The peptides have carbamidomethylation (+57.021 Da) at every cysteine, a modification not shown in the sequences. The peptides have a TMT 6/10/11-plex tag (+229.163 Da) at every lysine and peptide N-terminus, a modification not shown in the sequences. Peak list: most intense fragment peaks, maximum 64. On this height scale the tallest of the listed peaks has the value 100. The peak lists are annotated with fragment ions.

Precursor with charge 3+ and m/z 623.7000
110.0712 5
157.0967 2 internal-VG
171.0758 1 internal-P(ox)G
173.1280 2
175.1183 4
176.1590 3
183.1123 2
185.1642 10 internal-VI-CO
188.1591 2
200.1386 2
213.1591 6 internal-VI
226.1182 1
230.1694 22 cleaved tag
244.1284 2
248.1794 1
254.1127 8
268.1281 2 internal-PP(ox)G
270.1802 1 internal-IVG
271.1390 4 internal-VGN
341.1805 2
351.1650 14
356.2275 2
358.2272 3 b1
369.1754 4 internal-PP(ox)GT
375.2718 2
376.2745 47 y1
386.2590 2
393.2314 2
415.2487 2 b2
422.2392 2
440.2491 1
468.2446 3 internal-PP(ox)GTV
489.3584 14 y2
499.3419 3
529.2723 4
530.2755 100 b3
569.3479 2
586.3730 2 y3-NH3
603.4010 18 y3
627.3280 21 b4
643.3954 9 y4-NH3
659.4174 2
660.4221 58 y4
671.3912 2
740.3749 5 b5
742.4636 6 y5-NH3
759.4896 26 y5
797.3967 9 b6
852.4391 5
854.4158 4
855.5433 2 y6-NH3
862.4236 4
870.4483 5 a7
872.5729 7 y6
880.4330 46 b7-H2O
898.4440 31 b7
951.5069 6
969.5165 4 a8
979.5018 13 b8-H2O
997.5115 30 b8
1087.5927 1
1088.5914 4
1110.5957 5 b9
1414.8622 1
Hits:
1. QGDPP(ox)GTVIVGNIK (90%)
Modified residues: oxidation on P5; Molecular formula: C77[13C]8H143N19[15N]2O25; Calculated mass: 1868.0773 Da; Mass error: +0.5 ppm; Explained intensity: 84%; Bond coverage: 13 of 13; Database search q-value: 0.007; Protein: Laminin G domain-containing protein (NEMVEDRAFT_v1g205490, A7S1U8); Position in protein: 262-275; Residues whose order the peaks leave open: none

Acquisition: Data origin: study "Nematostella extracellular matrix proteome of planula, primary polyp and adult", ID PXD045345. Sample source (organism): Nematostella vectensis. Sample conditions: material: decellularized mesoglea (extracellular matrix). Proteins were proteolysed with trypsin. The spectra were recorded on Q Exactive.